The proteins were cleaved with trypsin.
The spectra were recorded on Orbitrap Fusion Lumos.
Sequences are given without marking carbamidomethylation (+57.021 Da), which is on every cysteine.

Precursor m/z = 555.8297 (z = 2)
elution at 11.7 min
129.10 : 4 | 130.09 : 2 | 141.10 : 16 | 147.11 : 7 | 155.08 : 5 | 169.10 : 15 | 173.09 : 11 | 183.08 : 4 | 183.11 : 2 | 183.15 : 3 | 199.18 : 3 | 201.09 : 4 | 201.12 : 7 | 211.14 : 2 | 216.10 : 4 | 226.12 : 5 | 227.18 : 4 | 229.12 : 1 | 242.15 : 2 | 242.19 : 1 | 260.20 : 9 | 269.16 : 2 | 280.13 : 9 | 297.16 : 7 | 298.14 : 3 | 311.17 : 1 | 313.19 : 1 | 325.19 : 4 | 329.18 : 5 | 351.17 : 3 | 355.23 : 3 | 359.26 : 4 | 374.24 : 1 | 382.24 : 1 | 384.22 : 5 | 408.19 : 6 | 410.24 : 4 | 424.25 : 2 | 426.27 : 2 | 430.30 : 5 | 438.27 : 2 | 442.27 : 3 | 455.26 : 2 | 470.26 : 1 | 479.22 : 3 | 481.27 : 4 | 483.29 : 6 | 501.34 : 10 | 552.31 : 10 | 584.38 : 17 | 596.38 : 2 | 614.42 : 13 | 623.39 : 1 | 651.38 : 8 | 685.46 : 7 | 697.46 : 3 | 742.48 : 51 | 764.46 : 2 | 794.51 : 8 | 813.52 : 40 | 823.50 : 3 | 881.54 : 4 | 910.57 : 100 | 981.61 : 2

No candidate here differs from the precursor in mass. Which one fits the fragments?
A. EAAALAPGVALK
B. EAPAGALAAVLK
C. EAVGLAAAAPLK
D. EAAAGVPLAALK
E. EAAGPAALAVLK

(B)
How many b and y ions match? 7 for A, 13 for B, 6 for C, 5 for D and 9 for E.

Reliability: high, 99%
Identified fragments: y1-H2O at 129.10; y1-NH3 at 130.09; internal AP-CO at 141.10; y1 at 147.11; internal AP at 169.10; a2 at 173.09; b2-H2O at 183.08; b2 at 201.09; internal PAG at 226.12; internal GAL at 242.15; y2-H2O at 242.19; y2 at 260.20; b3-H2O at 280.13; internal APAG at 297.16; b3 at 298.14; internal AGAL at 313.19; b4-H2O at 351.17; internal LAAV at 355.23; y3 at 359.26; b5-H2O at 408.19; internal PAGAL at 410.24; y4 at 430.30; b6-H2O at 479.22; internal PAGALA at 481.27; y5 at 501.34; y6 at 614.42; y7 at 685.46; y8 at 742.48; y9 at 813.52; y10 at 910.57; y11 at 981.61
Apparently also in the isolation window: EVSPLPLNLK [z=2] - b2 at 229.12; y3 at 374.24; y5 at 584.38; y6 at 697.46; y7 at 794.51; y8 at 881.54